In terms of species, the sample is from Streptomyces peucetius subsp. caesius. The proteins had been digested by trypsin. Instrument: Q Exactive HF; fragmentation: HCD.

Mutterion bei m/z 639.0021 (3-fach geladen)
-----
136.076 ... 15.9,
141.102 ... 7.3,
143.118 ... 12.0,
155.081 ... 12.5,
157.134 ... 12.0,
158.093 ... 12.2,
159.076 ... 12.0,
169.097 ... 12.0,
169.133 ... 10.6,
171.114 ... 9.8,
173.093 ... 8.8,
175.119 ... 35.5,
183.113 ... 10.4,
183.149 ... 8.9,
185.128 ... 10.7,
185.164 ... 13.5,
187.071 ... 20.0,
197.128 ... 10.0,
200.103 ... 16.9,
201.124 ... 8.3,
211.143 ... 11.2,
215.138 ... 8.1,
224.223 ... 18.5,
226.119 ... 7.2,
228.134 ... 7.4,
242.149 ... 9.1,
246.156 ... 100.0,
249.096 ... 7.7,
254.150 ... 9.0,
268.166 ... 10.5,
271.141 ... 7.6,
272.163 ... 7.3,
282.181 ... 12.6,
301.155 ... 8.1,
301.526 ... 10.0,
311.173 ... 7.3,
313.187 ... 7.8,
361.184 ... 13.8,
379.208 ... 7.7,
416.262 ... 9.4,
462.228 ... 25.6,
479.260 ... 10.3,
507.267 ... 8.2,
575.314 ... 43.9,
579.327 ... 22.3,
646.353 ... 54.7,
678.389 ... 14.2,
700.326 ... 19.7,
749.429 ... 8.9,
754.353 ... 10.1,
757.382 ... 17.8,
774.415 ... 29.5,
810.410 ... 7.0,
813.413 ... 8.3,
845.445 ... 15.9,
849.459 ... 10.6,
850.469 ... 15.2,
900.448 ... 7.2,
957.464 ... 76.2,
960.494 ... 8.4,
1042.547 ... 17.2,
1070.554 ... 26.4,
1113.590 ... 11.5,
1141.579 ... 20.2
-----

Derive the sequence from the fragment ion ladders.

The precursor m/z of 639.0021 at charge 3+ translates to a neutral mass of 1913.984 Da.

y ions in order from the C-terminus, measured from water plus a proton (19.018):
y1 175.119: +156.101 = R
y2 246.156: +71.037 = A
y3 361.184: +115.028 = D
y4 462.228: +101.044 = T
y5 575.314: +113.086 = L/I
y6 646.353: +71.039 = A
y7 774.415: +128.062 = Q
y8 845.445: +71.030 = A
The whole peptide (MH+) lies 1069.55 above the last y ion, matching a gap, not read here

In the b series, reading runs from the N-terminus and begins at a proton (1.007):
b 187.071: +186.064 = perhaps W, or A + D, or E + G (order unknown)
b 700.326: +513.255 = a gap, not read here
b 813.413: +113.087 = L/I
b 900.448: +87.035 = S
b 957.464: +57.016 = G
b 1070.554: +113.090 = L/I
b 1141.579: +71.025 = A

Reading, N- to C-terminus: [186.064][513.255]LSGLAQALTDAR (unresolved stretches are given as masses). Each L may be isoleucine.

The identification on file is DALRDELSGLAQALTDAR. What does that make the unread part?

DA weighs 186.064, for the gap of 186.064.
LRDE weighs 513.255, for the gap of 513.255.
The whole peptide comes to 1913.981 Da, against 1913.984 measured.

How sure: firm, 99%
Peaks accounted for:
143.118: GL-CO internal
157.134: AL-CO internal
158.093: y1-NH3
159.076: a2
171.114: GL internal
175.119: y1
183.113: LS-H2O internal
185.128: AL internal
187.071: b2
197.128: LT-H2O internal
200.103: AQ internal
201.124: LS internal
215.138: LT internal
242.149: GLA internal
246.156: y2
271.141: AQA internal
272.163: a3
313.187: LAQ internal
361.184: y3
462.228: y4
575.314: y5
646.353: y6
700.326: b6
757.382: y7-NH3
774.415: y7
813.413: b7
845.445: y8
900.448: b8
957.464: b9
1042.547: a10
1070.554: b10
1113.590: a11
1141.579: b11